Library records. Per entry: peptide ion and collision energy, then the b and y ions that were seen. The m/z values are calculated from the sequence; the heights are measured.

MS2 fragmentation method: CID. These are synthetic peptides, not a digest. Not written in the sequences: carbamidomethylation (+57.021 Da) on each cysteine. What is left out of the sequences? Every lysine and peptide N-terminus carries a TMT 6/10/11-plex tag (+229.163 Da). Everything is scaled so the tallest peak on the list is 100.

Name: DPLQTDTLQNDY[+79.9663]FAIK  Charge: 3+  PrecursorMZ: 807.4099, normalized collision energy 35
(345.197,8) = b1
(354.236,1) = y4^2+
(376.276,100) = y1
(442.250,13) = b2
(475.751,3) = y5^2+
(489.360,48) = y2
(533.265,6) = y6^2+
(555.334,11) = b3
(560.397,35) = y3
(590.286,16) = y7^2+
(654.315,31) = y8^2+
(683.393,28) = b4
(707.465,36) = y4
(710.857,7) = y9^2+
(761.381,13) = y10^2+
(784.440,29) = b5
(818.895,2) = y11^2+
(869.419,9) = y12^2+
(899.467,16) = b6
(933.448,9) = y13^2+
(950.495,13) = y5
(989.990,3) = y14^2+
(1000.515,16) = b7
(1038.516,7) = y15^2+
(1065.522,11) = y6
(1113.599,34) = b8
(1179.565,19) = y7
(1241.657,22) = b9
(1355.700,6) = b10

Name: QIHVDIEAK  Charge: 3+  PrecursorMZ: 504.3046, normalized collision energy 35
(304.690,43) = b3^2+
(345.223,2) = y4^2+
(354.224,15) = b4^2+
(358.229,3) = b1
(376.276,25) = y1
(402.737,2) = y5^2+
(411.737,100) = b5^2+
(447.313,48) = y2
(452.271,4) = y6^2+
(468.279,43) = b6^2+
(471.313,9) = b2
(520.801,1) = y7^2+
(532.801,63) = b7^2+
(568.319,23) = b8^2+
(576.355,44) = y3
(577.343,10) = y8^2+
(608.372,20) = b3
(689.440,21) = y4
(707.440,4) = b4
(804.466,28) = y5
(822.467,4) = b5
(903.535,3) = y6

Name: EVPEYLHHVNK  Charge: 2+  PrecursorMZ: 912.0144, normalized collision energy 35
(359.213,29) = b1
(376.276,27) = y1
(432.256,2) = y5^2+
(458.281,46) = b2
(490.319,22) = y2
(549.295,3) = b7^2+
(555.334,3) = b3
(570.330,9) = y7^2+
(589.387,29) = y3
(617.825,3) = b8^2+
(667.359,4) = b9^2+
(683.377,29) = y9^2+
(684.377,23) = b4
(724.380,10) = b10^2+
(726.446,73) = y4
(732.912,26) = y10^2+
(847.440,58) = b5
(863.505,51) = y5
(960.524,34) = b6
(976.589,16) = y6
(1097.583,28) = b7
(1139.652,18) = y7
(1234.642,16) = b8
(1268.695,1) = y8
(1333.710,20) = b9
(1365.748,100) = y9
(1447.753,9) = b10
(1464.816,13) = y10

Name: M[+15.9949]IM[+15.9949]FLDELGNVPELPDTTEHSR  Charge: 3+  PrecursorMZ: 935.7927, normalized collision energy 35
(377.206,2) = b1
(399.210,2) = y3
(471.717,4) = y8^2+
(490.290,3) = b2
(528.253,8) = y4
(592.781,1) = y10^2+
(629.300,4) = y5
(637.325,6) = b3
(641.307,42) = y11^2+
(690.841,6) = y12^2+
(730.348,21) = y6
(747.863,3) = y13^2+
(776.374,3) = y14^2+
(784.393,5) = b4
(832.916,4) = y15^2+
(845.375,6) = y7
(897.478,18) = b5
(942.428,19) = y8
(1011.492,1) = y18^2+
(1012.505,9) = b6
(1055.512,7) = y9
(1141.547,15) = b7
(1184.554,2) = y10
(1215.086,2) = y21^2+
(1254.631,6) = b8
(1272.614,2) = b20^2+
(1281.607,100) = y11
(1311.653,3) = b9
(1316.130,2) = b21^2+
(1380.675,2) = y12
(1425.696,4) = b10
(1494.718,2) = y13
(1524.764,21) = b11
(1551.740,3) = y14

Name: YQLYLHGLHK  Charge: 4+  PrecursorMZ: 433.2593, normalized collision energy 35
(257.171,5) = y2^2+
(274.171,8) = y5^3+
(311.866,10) = y6^3+
(313.713,1) = y3^2+
(342.224,16) = y4^2+
(366.220,27) = y7^3+
(376.276,11) = y1
(393.234,5) = b1
(403.915,8) = y8^3+
(410.753,100) = y5^2+
(446.601,2) = y9^3+
(452.254,8) = b9^3+
(467.295,84) = y6^2+
(513.335,8) = y2
(521.292,45) = b2
(524.295,4) = b6^2+
(548.827,76) = y7^2+
(552.806,3) = b7^2+
(605.369,25) = y8^2+
(609.348,7) = b8^2+
(626.419,2) = y3
(634.376,52) = b3
(683.440,7) = y4
(797.440,11) = b4
(910.524,2) = b5

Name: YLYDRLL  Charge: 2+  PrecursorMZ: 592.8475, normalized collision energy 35
(245.186,4) = y2
(393.234,18) = b1
(401.287,65) = y3
(470.758,100) = b5^2+
(506.318,24) = b2
(516.314,4) = y4
(527.300,65) = b6^2+
(669.381,18) = b3
(679.377,13) = y5
(784.408,94) = b4
(792.461,23) = y6

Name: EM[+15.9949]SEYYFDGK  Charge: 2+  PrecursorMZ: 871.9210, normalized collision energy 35
(433.297,100) = y2
(695.393,8) = y4
(858.456,8) = y5
(1021.519,15) = y6
(1048.449,8) = b6
(1310.545,69) = b8

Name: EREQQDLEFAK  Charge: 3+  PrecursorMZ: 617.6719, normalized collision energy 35
(258.161,1) = b2^2+
(322.682,3) = b3^2+
(359.213,2) = b1
(376.276,9) = y1
(386.711,2) = b4^2+
(447.313,12) = y2
(450.740,3) = b5^2+
(508.254,100) = b6^2+
(564.796,7) = b7^2+
(594.381,22) = y3
(629.317,19) = b8^2+
(644.357,1) = b3
(702.852,11) = b9^2+
(723.424,11) = y4
(738.370,7) = b10^2+
(746.901,5) = y10^2+
(836.508,29) = y5
(951.535,2) = y6
(1015.501,3) = b6
(1257.627,2) = b8

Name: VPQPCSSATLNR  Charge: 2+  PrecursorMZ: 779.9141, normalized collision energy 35
(329.239,40) = b1
(503.294,6) = y4
(554.350,11) = b3
(574.331,2) = y5
(615.798,8) = y11^2+
(661.363,2) = y6
(748.395,17) = y7
(811.433,2) = b5
(898.465,1) = b6
(908.425,1) = y8
(985.497,1) = b7
(1005.478,32) = y9
(1056.535,3) = b8
(1157.582,2) = b9
(1230.590,100) = y11
(1270.666,2) = b10
(1384.709,3) = b11

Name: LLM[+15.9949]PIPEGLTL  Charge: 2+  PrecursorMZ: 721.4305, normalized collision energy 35
(233.150,6) = y2
(343.254,1) = b1
(456.338,5) = b2
(603.374,11) = b3
(629.350,73) = y6
(813.511,100) = b5
(839.487,9) = y8
(986.523,5) = y9
(1039.606,5) = b7
(1096.627,6) = b8
(1099.607,1) = y10
(1209.711,22) = b9

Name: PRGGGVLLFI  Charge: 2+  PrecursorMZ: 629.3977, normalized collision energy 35
(279.170,9) = y2
(377.232,2) = b6^2+
(433.774,18) = b7^2+
(490.316,79) = b8^2+
(563.850,100) = b9^2+
(597.367,1) = b4
(753.457,5) = b6
(866.541,17) = b7
(979.625,31) = b8
(1126.693,2) = b9